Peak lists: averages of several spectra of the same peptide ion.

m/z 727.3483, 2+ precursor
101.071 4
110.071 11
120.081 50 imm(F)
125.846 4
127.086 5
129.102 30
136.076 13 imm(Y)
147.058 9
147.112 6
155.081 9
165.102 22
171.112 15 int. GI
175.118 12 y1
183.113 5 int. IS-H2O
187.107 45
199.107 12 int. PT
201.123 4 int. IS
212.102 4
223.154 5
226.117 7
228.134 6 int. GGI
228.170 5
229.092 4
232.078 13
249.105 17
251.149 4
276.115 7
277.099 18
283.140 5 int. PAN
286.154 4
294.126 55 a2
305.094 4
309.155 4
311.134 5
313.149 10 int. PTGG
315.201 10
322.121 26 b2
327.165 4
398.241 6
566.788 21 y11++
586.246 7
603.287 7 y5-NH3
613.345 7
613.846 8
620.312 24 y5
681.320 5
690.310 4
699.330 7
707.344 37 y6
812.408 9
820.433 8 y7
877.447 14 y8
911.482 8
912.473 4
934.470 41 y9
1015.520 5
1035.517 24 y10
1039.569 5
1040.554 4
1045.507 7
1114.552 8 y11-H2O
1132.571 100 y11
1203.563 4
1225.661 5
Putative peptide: FC(pam)PTGGISPANYR
Est. probability: 99%
Modifications: propionamide on C2 | Matched intensity: 58% | Backbone bonds with an ion: 8 of 12 | Source protein: KHG/KDPG aldolase (eda, P0A955) | Position in protein: 158-170 | Taxon: Escherichia coli | Stretches of unproven order: F1-C2, P9-Y12

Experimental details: Sample origin: Escherichia coli. Fragmentation | HCD.